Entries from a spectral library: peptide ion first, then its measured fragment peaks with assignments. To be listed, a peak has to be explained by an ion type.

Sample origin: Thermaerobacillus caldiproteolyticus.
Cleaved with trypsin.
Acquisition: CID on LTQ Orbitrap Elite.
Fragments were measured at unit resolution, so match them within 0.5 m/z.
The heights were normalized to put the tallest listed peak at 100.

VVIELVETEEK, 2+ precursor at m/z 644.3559
199.07 12 b2
276.12 5 y2
312.20 12 b3
387.18 11 y3-18
405.21 9 y3
413.26 5 a4
423.30 6 b4-18
441.27 30 b4
442.33 4 b4 13C
506.23 46 y4
507.19 7 y4 13C
536.38 13 b5-18
545.32 48 y9^2+
554.38 46 b5
555.40 8 b5 13C
617.32 19 y5-18
653.46 15 b6
654.44 4 b6 13C
734.39 72 y6
735.35 17 y6 13C
782.52 26 b7
783.57 9 b7 13C
830.47 3 y7-17
847.43 53 y7
848.45 18 y7 13C
865.55 9 b8-18
883.56 12 b8
884.74 5 b8 13C
958.59 3 y8-18
959.55 4 y8-17
976.52 53 y8
977.54 15 y8 13C
994.51 8 b9-18
995.57 3 b9-18 13C
1012.50 4 b9
1071.61 8 y9-18
1089.60 100 y9
1090.57 31 y9 13C
Chance of being right: 99%

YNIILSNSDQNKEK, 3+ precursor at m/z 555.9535
261.05 5 b2-17
278.09 32 b2
391.16 12 b3
392.22 3 b3 13C
482.08 3 y8^2+
487.20 7 b4-17
504.39 3 b4
505.39 1 b4 13C
525.25 6 y9^2+
581.98 56 y10^2+
638.52 90 y11^2+
695.28 100 y12^2+
Chance of being right: 99%

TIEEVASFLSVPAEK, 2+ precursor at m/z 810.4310
444.25 100 y4
543.34 22 y5
554.43 5 b5-18
572.48 3 b5
630.39 27 y6
631.33 2 y6 13C
643.52 3 b6
694.40 4 y13-18^2+
712.41 4 b7-18
730.39 4 b7
743.49 20 y7
859.42 8 b8-18
860.25 1 b8-18 13C
877.50 8 b8
890.56 17 y8
891.70 1 y8 13C
972.60 14 b9-18
973.60 3 b9-18 13C
977.58 23 y9
978.65 3 y9 13C
990.56 21 b9
991.50 3 b9 13C
1048.70 22 y10
1049.88 2 y10 13C
1059.58 12 b10-18
1077.76 19 b10
1078.87 1 b10 13C
1147.65 5 y11
1158.67 69 b11-18
1176.67 20 b11
1177.73 4 b11 13C
1455.83 2 b14-18
1473.76 2 b14
Chance of being right: 99%

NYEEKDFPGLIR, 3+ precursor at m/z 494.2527
250.06 25 a2
278.13 29 b2
288.13 2 y2
401.35 4 y3
407.18 5 b3
408.32 2 b3 13C
456.33 11 y11^3+
458.30 31 y4
459.41 8 y4 13C
463.78 10 b7^2+
537.91 16 y9^2+
555.36 37 y5
556.37 13 y5 13C
602.51 100 y10^2+
684.08 11 y11^2+
702.51 2 y6
779.31 6 b6
926.43 15 b7
927.43 10 b7 13C
Chance of being right: 99%